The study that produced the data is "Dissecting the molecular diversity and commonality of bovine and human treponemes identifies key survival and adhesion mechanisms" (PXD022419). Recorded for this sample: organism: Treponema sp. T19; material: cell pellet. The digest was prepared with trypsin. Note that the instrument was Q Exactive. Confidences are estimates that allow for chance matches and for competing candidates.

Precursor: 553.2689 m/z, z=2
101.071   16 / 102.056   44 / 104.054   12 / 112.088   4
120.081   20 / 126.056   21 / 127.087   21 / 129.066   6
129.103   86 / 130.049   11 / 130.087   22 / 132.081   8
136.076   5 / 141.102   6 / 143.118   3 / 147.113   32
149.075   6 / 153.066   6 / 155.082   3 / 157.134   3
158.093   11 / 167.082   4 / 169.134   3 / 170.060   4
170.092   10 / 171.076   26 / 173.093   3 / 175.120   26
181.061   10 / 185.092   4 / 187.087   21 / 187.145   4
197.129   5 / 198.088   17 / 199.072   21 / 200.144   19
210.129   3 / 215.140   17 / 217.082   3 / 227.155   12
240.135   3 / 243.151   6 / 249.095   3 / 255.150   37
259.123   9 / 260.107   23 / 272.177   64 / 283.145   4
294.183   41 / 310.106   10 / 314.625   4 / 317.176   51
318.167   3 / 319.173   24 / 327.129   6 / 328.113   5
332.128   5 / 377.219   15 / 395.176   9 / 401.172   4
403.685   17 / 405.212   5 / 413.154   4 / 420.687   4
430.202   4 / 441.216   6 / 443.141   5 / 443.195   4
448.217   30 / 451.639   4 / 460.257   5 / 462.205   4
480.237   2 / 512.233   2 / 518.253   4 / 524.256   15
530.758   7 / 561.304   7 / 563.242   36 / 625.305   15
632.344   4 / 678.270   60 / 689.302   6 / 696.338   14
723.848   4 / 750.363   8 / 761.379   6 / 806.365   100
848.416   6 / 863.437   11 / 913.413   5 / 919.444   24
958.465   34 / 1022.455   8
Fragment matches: y1 +R at 175.12; y3 +SG at 319.17; y4 +E at 448.22; y5 +D at 563.24; y6 +D at 678.27; y7 +K at 806.37; y7^2+ at 403.69; y8 +I at 919.44; y1-NH3 at 158.09; y4-H2O at 430.20; y7-NH3^2+ at 395.18; b8-H2O at 913.41; a2 at 272.18; imm E at 102.06; imm R-NH3 at 112.09
Possible identities:
- WIKDDESGR, 99%
Chemical formula: C47H72N14O17 | Mass error: +2.9 ppm | Bond coverage: 7 of 8 | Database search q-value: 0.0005 | Residues the ladder does not order: S7-G8